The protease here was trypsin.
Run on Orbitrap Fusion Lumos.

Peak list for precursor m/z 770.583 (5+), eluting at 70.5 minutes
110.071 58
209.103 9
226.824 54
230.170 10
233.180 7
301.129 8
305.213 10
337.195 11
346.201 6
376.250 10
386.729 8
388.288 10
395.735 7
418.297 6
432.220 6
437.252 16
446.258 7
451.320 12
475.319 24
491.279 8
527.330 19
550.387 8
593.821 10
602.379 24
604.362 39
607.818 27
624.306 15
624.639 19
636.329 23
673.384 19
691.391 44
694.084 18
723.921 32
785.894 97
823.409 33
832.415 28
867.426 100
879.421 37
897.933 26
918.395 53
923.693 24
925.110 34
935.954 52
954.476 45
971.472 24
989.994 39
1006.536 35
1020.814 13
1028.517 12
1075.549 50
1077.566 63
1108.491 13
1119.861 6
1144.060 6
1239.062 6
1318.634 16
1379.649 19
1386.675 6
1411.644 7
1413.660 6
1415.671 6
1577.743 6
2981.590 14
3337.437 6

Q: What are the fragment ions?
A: y3 at 432.220, y7 at 918.395, y10++ at 785.894, y11++ at 867.426, y12++ at 935.954, y12+++ at 624.306, y13++ at 971.472, y16++ at 1144.060, b2 at 475.319, b3 at 604.362, b4 at 691.391, b7 at 1006.536, b8 at 1077.566, b9++ at 607.818, b10++ at 636.329, b13++ at 832.415, b14++ at 897.933, b15++ at 954.476, b16++ at 989.994, y21-NH3++ at 1413.660, b4-H2O at 673.384, b13-H2O++ at 823.409, internal AH at 209.103, internal HY at 301.129, immonium H at 110.071, tag ion at 305.213, y12+++ isotope at 624.639

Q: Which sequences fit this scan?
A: [TMTpro]-GIESVTDAHGYQTMLAHYGYK[TMTpro]PEMEQER, probability 99%

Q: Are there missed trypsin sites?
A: The peptide contains none.

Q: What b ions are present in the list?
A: b2, b3, b4, b7, b8, b9, b10, b13, b14, b15 and b16.